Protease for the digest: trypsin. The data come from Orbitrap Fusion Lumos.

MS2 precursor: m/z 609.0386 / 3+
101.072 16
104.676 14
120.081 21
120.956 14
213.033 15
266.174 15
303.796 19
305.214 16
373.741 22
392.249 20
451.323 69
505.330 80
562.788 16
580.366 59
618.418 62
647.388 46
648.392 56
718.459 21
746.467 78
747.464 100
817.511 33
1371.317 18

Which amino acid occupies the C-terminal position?
Lysine [K].

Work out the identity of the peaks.
  451.323 y1 +K[+304.2071]
  580.366 y2 +E
  392.249 b1 +[+304.2071]-S
  505.330 b2 +L
  618.418 b3 +L
  817.511 b5 +QA
  101.072 immonium Q
  305.214 intact tag

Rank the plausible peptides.
[+304.2071]-SLLQAVSELEK[+304.2071]
Confidence: almost certain

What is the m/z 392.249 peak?
m/z 392.249 is b1: the first residue (S), charge 1+.